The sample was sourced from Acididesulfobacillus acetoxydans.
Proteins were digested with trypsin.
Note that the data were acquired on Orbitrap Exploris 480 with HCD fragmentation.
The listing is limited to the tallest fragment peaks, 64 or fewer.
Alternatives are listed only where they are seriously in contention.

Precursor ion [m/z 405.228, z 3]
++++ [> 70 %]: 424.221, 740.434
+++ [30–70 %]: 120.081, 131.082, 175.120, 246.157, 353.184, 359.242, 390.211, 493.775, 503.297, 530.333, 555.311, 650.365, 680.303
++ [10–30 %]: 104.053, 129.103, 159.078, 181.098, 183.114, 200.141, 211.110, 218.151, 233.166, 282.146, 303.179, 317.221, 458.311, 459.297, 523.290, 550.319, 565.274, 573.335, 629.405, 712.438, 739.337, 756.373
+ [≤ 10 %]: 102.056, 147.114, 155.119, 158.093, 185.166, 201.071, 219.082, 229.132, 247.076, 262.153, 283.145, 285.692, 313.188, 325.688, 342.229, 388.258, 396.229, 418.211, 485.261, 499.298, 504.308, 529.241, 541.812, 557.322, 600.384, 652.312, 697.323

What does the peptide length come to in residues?
10 residues.

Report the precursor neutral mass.
The calculation (m/z − 1.00728) × 3 returns 1212.662 Da.

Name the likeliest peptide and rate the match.
NLRQEDVLAR (firm)

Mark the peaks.
y3 at 359.24; y8²⁺ at 493.78; y2 at 246.16; y1 at 175.12; b6 at 756.37; y4 at 458.31; a2 at 200.14; y9²⁺ at 550.32; y5 at 573.34; b2-NH3 at 211.11; b6-NH3 at 739.34; imm. E at 102.06; y2-NH3 at 229.13; int(RQED) at 529.24; y1-NH3 at 158.09; y8-NH3²⁺ at 485.26

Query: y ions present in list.
y1, y2, y3, y4, y5, y8 and y9.

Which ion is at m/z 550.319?
The m/z 550.319 peak is y9²⁺, meaning the last 9 residues (LRQEDVLAR), charge 2+.

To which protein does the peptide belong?
Diguanylate cyclase (GGDEF) domain protein (DEACI_1393, A0A8S0Y2P7), residues 260 to 269.